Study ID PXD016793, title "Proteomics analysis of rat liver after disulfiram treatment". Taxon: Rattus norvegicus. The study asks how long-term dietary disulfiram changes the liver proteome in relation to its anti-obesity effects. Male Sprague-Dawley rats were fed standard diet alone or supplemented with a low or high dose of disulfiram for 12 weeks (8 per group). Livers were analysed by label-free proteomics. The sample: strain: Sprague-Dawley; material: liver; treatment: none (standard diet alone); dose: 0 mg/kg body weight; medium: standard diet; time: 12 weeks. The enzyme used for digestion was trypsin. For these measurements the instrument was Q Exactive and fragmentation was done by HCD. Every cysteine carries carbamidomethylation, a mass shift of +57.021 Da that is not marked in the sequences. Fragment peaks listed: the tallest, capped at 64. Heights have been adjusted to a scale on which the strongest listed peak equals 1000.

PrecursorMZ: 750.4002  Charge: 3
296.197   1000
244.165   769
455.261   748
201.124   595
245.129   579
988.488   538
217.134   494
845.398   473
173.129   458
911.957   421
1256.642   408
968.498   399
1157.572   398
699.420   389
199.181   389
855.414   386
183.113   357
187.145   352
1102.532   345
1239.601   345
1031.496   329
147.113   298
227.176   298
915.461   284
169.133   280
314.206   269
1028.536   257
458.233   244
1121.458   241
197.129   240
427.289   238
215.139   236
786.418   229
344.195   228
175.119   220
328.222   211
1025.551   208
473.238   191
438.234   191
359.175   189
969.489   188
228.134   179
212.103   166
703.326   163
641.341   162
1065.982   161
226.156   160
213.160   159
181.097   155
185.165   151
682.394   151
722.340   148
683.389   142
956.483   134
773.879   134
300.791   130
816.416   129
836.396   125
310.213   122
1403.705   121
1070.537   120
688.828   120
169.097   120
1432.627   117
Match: VTILIYGLHHNPSYWPNPK, 99%
Modifications: none; Molecular formula: C108H157N27O26; Monoisotopic mass: 2248.1793 Da; Error: -0.2 ppm; Explained intensity: 56%; Bond coverage: 13 of 18; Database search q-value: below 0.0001; Order not fixed by the main ion series: V1-T2, G7-L8, P12-Y14, P16-N17
Peak assignments: b3-18 (296.197); y2 (244.165); y4 (455.261); b2 (201.124); y8 (988.488); a2 (173.129); y15^2+ (911.957); y16^2+ (968.498); IL-28 internal (199.181); y14^2+ (855.414); b2-18 (183.113); TI-28 internal (187.145); y9 (1102.532); y10 (1239.601); y1 (147.113); IL internal (227.176); b3 (314.206); TI-18 internal (197.129); b4 (427.289); TI internal (215.139); TIL internal (328.222); y4-17 (438.234); y4^2+ (228.134); NP internal (212.103); y5 (641.341); y2-18 (226.156); y13^2+ (773.879); TIL-18 internal (310.213); y11^2+ (688.828)